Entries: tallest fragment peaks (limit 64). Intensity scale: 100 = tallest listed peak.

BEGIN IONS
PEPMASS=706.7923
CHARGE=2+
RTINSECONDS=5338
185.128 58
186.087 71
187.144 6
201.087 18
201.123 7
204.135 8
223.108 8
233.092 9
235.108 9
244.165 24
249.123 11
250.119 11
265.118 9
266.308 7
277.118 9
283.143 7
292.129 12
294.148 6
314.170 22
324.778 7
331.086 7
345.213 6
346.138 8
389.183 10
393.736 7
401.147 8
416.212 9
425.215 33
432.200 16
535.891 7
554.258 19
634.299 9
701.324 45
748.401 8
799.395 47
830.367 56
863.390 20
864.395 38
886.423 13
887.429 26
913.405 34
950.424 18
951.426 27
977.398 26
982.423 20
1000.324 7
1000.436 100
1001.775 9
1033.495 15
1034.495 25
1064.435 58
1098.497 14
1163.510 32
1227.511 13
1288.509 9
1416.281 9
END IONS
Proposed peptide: ANYSM[+15.9949]EFESYR, 0.99
Protein: Elongation factor G (fusA-1, Q8KAG9)
Order not fixed by the main ion series: A1-N2, S9-R11
Peak annotations: y3 at 425.215, y4 at 554.258, y5 at 701.324, y6 at 830.367, y7 at 977.398, y8 at 1064.435, b2 at 186.087, y7-CH4SO at 913.405, y8-CH4SO at 1000.436

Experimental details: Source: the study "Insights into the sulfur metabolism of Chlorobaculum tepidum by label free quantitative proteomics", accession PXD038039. The sample was prepared from Chlorobaculum tepidum TLS. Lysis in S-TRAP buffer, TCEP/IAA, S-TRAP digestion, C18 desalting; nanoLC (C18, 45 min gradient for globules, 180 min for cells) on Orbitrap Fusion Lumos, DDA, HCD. Sample conditions: material: whole cell lysate; time: 20 hours post incubation. The protease here was trypsin. These are HCD spectra.